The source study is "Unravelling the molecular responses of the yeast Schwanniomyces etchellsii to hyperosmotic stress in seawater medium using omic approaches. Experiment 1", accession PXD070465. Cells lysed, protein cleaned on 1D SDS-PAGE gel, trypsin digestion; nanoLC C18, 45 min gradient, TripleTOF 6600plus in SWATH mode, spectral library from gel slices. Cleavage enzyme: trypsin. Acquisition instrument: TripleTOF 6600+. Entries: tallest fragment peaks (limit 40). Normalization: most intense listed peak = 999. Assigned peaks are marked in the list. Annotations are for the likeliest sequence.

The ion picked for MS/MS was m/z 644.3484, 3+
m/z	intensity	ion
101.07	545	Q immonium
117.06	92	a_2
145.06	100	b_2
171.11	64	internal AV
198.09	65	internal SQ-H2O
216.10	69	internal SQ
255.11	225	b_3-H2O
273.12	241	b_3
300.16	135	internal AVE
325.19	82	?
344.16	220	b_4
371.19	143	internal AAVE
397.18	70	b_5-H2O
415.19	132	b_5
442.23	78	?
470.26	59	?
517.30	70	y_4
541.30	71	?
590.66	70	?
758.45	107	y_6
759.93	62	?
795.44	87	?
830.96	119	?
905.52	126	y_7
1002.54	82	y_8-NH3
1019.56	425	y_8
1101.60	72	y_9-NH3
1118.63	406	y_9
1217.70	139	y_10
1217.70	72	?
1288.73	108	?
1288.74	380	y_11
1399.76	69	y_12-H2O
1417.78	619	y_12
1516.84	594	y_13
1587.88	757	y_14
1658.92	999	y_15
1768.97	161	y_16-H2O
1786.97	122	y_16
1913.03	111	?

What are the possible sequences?
GSQAAVEAVVNFLQQNKK, probability 0.99

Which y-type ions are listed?
y4, y6, y7, y8, y9, y10, y11, y12, y13, y14, y15 and y16.